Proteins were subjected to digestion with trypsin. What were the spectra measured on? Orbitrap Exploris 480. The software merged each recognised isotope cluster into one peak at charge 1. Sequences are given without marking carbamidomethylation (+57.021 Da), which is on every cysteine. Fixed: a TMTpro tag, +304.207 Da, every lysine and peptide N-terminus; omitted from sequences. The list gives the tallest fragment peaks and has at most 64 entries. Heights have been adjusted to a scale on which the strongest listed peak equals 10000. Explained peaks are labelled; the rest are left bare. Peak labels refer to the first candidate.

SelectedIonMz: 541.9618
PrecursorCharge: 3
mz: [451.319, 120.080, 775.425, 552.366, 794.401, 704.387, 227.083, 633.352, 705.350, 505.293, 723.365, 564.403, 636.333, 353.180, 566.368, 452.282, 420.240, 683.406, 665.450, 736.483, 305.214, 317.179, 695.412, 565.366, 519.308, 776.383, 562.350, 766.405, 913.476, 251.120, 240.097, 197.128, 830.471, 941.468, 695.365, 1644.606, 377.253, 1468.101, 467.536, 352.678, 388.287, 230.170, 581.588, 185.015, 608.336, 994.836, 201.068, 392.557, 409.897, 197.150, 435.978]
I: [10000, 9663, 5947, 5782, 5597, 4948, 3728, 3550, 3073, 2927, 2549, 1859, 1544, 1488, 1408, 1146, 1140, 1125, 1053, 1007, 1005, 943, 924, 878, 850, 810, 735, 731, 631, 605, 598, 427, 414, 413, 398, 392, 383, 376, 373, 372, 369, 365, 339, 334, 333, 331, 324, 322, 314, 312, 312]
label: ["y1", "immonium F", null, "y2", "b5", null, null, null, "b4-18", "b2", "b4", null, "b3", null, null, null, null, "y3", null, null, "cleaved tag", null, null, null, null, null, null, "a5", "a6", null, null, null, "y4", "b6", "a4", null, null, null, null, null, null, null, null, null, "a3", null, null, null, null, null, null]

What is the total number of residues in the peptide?
9 amino acid residues.

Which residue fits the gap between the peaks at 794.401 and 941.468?
Between the peaks lies a gap of 147.067, matching phenylalanine (F), for which the residue mass is 147.068.

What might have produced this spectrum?
AEMSAFMTK (secure)

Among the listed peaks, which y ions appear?
y1, y2, y3 and y4.

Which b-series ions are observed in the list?
b2, b3, b4, b5 and b6.

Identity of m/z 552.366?
The ion at m/z 552.366 is y2, corresponding to the last 2 residues (TK), charge 1+.